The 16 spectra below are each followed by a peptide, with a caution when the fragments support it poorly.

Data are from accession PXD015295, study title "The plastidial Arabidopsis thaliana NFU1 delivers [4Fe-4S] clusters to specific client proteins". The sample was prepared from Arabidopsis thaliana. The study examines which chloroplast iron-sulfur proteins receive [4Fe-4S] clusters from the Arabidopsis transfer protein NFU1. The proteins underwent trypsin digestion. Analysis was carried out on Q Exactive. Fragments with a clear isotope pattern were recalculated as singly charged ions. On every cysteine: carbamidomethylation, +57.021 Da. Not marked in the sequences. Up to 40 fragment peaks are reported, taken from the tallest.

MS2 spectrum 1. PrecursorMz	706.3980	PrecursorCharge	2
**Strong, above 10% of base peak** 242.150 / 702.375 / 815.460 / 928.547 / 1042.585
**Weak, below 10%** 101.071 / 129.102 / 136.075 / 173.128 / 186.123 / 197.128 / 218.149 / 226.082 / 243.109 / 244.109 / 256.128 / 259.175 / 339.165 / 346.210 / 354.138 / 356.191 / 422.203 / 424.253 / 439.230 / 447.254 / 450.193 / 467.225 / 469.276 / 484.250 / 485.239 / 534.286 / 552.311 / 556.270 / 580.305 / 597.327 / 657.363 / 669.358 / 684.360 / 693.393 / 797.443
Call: (pyro)-QTVATLGENIKVR 60%
Assigned peaks: 815.460 is y7+; 928.547 is y8+; 580.305 is b6-NH3+; 597.327 is b6+; 101.071 is immonium Q; 484.250 is b5+

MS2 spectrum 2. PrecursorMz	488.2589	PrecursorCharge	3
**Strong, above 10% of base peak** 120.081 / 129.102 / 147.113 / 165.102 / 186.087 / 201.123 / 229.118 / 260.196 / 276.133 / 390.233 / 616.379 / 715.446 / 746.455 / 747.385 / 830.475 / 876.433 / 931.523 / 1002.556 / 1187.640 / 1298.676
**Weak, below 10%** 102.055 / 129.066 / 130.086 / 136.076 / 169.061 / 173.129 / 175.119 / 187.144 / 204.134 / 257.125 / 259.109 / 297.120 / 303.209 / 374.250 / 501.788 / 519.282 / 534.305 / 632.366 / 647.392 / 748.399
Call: FQGQATDVEIARK 99%
Assigned peaks: 120.081 is immonium F; 201.123 is int VE-CO; 229.118 is int VE; 129.102 is y1-H2O+; 616.379 is y5+; 147.113 is y1+; 931.523 is y8+; 186.087 is int QG; 1187.640 is y11+; 1002.556 is y9+; 830.475 is y7+; 715.446 is y6+; 276.133 is b2+; 1298.676 is y12-NH3+; 102.055 is immonium E; 374.250 is y3+; 130.086 is y1-NH3+; 257.125 is int GQA; 259.109 is b2-NH3+; 501.788 is y9++

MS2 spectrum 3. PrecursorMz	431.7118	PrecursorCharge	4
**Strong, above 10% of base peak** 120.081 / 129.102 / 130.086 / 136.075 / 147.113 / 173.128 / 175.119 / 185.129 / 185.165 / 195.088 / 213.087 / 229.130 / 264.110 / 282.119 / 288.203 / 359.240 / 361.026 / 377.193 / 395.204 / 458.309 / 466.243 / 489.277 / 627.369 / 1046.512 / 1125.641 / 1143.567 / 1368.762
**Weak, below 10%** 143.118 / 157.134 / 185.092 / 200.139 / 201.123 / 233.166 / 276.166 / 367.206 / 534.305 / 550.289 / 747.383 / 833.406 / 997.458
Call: GHSLADPDELRDAAEK 90%
Assigned peaks: 1143.567 is y10+; 129.102 is y1-H2O+; 466.243 is b5+; 1046.512 is y9+; 147.113 is y1+; 195.088 is b2+; 130.086 is y1-NH3+; 282.119 is b3+; 377.193 is b4-H2O+; 395.204 is b4+; 264.110 is b3-H2O+; 367.206 is a4+

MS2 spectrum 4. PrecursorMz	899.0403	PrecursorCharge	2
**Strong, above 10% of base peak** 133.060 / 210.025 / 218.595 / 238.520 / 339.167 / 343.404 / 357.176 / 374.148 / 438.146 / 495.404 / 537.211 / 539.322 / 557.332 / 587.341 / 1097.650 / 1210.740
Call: SGIVTVIKDALIPTGTVI 60%
Assigned peaks: 587.341 is y6+; 539.322 is b6-H2O+; 357.176 is int PTGT; 1210.740 is b12+; 557.332 is b6+; 1097.650 is b11+

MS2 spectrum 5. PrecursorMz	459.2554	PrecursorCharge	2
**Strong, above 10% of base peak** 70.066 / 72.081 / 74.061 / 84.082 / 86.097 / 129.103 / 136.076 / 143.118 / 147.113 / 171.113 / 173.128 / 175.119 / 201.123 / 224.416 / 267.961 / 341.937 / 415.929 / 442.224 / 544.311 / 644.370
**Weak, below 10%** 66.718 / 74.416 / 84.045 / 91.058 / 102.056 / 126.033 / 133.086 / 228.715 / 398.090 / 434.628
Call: no confident match

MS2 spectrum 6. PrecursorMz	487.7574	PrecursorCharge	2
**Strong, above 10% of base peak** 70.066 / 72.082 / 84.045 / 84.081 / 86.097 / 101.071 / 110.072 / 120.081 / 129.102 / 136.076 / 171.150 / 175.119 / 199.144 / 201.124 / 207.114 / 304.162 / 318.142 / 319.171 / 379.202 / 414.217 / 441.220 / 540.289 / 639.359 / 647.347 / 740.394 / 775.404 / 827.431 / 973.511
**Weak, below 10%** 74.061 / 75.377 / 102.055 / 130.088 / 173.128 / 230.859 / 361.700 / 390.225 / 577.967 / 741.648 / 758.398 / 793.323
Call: FSTVVHER 99%
Assigned peaks: 72.082 is immonium V; 120.081 is immonium F; 540.289 is y4+; 84.045 is immonium E-H2O; 110.072 is immonium H; 175.119 is y1+; 827.431 is y7+; 441.220 is y3+; 639.359 is y5+; 207.114 is a2+; 318.142 is b3-H2O+; 414.217 is y7++; 304.162 is y2+; 74.061 is immonium T; 361.700 is y6-H2O++; 102.055 is immonium E

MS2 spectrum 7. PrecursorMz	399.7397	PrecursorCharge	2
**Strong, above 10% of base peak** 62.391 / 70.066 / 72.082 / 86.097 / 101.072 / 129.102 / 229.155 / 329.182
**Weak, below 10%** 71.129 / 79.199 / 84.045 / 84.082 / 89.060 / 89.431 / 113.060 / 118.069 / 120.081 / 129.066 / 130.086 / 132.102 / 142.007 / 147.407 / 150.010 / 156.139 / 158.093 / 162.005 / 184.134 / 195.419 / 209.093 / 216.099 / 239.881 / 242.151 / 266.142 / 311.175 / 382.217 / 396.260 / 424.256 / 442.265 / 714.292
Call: no peptide assigned

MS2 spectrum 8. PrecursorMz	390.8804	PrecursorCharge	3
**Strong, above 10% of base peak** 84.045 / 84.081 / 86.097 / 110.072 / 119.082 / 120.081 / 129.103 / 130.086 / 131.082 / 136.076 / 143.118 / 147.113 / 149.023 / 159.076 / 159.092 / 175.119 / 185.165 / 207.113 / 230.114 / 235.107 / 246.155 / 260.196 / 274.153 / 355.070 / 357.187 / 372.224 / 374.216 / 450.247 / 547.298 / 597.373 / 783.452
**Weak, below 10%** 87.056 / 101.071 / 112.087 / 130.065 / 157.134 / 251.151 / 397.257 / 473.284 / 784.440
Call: SATQWSLHLK 95%
Assigned peaks: 86.097 is immonium L/I; 131.082 is a2+; 84.081 is immonium K-NH3; 84.045 is immonium Q-NH3; 129.103 is y1-H2O+; 783.452 is y6+; 597.373 is y5+; 147.113 is y1+; 159.092 is immonium W; 159.076 is b2+; 130.086 is y1-NH3+; 110.072 is immonium H; 260.196 is y2+; 397.257 is y3+; 101.071 is immonium Q

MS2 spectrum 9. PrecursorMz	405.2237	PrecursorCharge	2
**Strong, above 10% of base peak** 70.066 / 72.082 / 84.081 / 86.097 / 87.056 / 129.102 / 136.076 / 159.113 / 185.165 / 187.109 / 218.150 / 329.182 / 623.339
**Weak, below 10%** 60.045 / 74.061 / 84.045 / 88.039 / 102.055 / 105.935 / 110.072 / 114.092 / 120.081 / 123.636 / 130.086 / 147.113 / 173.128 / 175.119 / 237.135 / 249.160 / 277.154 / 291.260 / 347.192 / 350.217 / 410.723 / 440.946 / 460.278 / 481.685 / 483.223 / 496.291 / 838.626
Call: SVYLEAK 90%
Assigned peaks: 159.113 is a2+; 86.097 is immonium L/I; 136.076 is immonium Y; 72.082 is immonium V; 129.102 is y1-H2O+; 218.150 is y2+; 84.081 is immonium K-NH3; 623.339 is y5+; 187.109 is b2+; 329.182 is y3-H2O+; 147.113 is y1+; 60.045 is a1+; 249.160 is int YL-CO; 460.278 is y4+; 347.192 is y3+; 84.045 is immonium E-H2O; 277.154 is int YL; 102.055 is immonium E; 130.086 is y1-NH3+

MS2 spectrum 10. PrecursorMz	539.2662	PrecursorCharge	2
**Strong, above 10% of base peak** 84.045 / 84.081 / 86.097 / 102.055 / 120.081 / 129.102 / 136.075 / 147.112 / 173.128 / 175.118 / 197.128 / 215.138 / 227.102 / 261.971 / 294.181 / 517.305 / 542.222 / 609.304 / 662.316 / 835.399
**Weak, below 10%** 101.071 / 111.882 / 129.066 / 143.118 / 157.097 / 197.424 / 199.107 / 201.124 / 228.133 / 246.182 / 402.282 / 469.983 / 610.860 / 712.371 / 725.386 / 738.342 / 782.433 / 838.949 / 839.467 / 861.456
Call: ELPEWEFK 90%
Assigned peaks: 86.097 is immonium L/I; 835.399 is y6+; 215.138 is a2+; 129.102 is y1-H2O+; 84.045 is immonium E-H2O; 120.081 is immonium F; 294.181 is y2+; 609.304 is y4+; 84.081 is immonium K-NH3; 227.102 is int PE; 147.112 is y1+; 542.222 is int PEWE; 102.055 is a1+; 199.107 is int PE-CO; 738.342 is y5+

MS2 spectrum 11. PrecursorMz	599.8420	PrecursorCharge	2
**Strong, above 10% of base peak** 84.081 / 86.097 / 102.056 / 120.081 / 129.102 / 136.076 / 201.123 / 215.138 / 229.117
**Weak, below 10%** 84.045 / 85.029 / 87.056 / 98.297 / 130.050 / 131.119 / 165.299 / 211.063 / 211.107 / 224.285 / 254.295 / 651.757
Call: not identified

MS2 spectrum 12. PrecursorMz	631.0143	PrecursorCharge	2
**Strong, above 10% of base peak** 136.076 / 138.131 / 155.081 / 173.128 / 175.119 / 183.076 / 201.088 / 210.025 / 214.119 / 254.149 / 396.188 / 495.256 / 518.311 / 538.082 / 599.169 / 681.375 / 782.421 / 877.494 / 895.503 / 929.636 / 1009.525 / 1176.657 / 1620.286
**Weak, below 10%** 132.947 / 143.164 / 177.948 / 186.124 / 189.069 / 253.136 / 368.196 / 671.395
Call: none found

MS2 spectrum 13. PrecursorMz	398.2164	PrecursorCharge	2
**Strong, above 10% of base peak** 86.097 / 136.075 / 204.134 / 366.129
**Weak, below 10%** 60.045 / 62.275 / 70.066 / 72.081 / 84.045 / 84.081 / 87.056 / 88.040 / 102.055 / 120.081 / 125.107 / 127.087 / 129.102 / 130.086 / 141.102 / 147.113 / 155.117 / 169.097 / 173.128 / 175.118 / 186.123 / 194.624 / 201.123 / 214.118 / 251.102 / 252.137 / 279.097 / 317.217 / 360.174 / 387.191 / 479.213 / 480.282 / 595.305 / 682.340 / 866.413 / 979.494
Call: LSDYIGK 95%
Assigned peaks: 86.097 is immonium L/I; 204.134 is y2+; 136.075 is immonium Y; 366.129 is int SDY; 186.123 is y2-H2O+; 173.128 is a2+; 129.102 is y1-H2O+; 84.081 is immonium K-NH3; 682.340 is y6+; 317.217 is y3+; 201.123 is b2+; 480.282 is y4+; 595.305 is y5+; 147.113 is y1+; 88.040 is immonium D; 279.097 is int DY; 251.102 is int DY-CO; 60.045 is immonium S; 130.086 is y1-NH3+; 479.213 is b4+

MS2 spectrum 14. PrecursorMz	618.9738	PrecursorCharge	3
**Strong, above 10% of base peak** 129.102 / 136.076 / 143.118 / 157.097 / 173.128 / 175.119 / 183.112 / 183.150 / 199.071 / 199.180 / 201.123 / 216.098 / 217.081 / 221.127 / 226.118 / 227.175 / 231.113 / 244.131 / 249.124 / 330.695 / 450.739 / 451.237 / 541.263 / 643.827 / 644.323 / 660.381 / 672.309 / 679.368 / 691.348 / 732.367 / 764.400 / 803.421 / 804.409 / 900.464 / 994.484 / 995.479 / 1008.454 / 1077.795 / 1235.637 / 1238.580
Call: not identified

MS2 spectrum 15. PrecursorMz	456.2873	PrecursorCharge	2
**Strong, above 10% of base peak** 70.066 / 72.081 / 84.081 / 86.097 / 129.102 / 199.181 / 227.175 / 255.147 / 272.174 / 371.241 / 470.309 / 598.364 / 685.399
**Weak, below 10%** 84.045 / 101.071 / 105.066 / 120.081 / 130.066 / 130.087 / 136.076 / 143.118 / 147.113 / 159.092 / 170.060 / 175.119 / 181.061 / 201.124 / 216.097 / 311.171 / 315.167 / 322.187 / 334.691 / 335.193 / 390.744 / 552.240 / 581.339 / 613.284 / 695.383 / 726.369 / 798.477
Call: LLSQVVPR 99%
Assigned peaks: 86.097 is immonium L/I; 685.399 is y6+; 199.181 is a2+; 470.309 is y4+; 272.174 is y2+; 227.175 is b2+; 72.081 is immonium V; 598.364 is y5+; 255.147 is y2-NH3+; 371.241 is y3+; 70.066 is immonium P; 216.097 is int SQ; 175.119 is y1+; 84.045 is immonium Q-NH3; 315.167 is int SQV; 201.124 is int LS; 334.691 is y6-NH3++; 798.477 is y7+; 101.071 is immonium Q; 390.744 is y7-H2O++; 581.339 is y5-NH3+

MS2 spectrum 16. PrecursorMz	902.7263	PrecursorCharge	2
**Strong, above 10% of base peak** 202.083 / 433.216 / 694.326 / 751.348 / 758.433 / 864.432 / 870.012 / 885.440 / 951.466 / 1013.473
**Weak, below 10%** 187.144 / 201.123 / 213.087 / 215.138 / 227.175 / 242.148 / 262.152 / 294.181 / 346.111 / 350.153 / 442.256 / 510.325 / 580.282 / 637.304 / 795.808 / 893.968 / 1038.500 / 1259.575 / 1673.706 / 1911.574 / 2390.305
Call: unassigned